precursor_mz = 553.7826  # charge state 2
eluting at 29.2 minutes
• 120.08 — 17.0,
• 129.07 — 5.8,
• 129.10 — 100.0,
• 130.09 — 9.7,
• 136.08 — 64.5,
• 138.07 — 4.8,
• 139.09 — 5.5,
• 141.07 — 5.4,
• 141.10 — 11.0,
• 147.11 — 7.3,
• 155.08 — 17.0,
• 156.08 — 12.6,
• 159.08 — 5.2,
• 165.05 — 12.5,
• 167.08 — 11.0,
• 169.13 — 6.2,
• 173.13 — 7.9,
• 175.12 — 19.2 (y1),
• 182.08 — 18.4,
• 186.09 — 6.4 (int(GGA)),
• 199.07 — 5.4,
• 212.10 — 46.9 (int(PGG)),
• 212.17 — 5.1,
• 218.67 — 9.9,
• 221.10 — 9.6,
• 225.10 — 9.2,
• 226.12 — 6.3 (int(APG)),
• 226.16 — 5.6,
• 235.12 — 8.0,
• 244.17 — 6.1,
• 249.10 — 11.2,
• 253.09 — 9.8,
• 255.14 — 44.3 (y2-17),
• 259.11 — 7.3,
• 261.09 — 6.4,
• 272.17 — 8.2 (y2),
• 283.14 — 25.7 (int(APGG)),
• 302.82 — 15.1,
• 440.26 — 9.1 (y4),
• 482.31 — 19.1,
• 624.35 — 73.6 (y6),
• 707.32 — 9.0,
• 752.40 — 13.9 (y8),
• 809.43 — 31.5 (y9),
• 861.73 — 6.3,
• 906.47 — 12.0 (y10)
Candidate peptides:
  (+42.01)-SAPGGAPSPAPR (confidence 0.99)
Explained intensity: 39%

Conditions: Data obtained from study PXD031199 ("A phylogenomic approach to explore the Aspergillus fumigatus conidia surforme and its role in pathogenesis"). The proteins had been digested by trypsin. Mass spectrometer: Q Exactive HF.